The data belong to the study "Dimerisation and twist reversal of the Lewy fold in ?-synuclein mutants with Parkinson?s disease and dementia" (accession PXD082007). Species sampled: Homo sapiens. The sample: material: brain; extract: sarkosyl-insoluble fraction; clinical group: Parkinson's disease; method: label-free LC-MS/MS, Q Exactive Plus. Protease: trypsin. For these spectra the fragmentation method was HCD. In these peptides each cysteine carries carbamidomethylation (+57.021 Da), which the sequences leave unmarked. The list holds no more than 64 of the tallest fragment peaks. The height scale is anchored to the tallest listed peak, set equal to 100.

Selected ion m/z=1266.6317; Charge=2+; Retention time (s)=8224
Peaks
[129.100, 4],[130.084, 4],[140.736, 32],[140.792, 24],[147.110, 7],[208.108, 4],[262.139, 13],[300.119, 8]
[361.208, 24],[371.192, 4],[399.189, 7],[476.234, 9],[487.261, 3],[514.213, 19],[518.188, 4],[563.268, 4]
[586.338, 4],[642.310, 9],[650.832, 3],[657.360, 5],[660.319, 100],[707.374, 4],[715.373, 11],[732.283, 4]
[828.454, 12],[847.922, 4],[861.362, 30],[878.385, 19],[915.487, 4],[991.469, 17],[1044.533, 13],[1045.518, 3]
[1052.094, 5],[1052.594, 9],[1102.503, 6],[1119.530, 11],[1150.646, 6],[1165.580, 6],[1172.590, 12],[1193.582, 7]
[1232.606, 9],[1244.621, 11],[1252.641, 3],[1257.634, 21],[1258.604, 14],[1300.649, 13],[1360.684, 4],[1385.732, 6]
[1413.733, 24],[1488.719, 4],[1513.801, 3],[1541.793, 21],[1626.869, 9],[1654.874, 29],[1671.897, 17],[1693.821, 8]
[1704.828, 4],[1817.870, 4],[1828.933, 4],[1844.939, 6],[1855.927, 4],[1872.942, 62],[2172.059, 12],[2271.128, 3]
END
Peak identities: 130.084 y1-NH3 | 147.110 y1 | 262.139 y2 | 300.119 internal PSD | 361.208 y3 | 399.189 internal PSDV | 476.234 y4 | 487.261 b5 | 514.213 internal PSDVD | 518.188 internal W(diox)PSD | 563.268 y5 | 586.338 b6 | 642.310 y6-H2O | 650.832 b12²⁺ | 660.319 y6 | 707.374 b13²⁺ | 715.373 b7 | 828.454 b8 | 861.362 y7-NH3 | 878.385 y7 | 915.487 b9 | 991.469 y8 | 1044.533 b10 | 1102.503 y9-NH3 | 1119.530 y9 | 1165.580 y20²⁺ | 1172.590 b11 | 1193.582 b21²⁺ | 1232.606 y10 | 1257.634 p-H2O²⁺ | 1300.649 b12 | 1360.684 y11 | 1385.732 a13 | 1413.733 b13 | 1488.719 y12 | 1513.801 a14 | 1541.793 b14 | 1626.869 a15 | 1654.874 b15 | 1704.828 y14 | 1817.870 y15 | 1844.939 a16 | 1855.927 b16-NH3 | 1872.942 b16 | 2172.059 b19 | 2271.128 b20
Best match: TTGARVELSEQQLQLW(diox)PSDVDK
Confidence: 90%
PTMs: dioxidation on W16 | Monoisotopic mass: 2531.2504 Da | Precursor error: -0.6 ppm | Cleavages seen: 18 of 21 | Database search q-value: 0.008 | Protein match: 2',3'-cyclic-nucleotide 3'-phosphodiesterase (CNP, P09543) | Location: 295-316 | Taxon: Homo sapiens | Measured neutral mass: 2531.249 Da | Residues the ladder does not order: G3-R5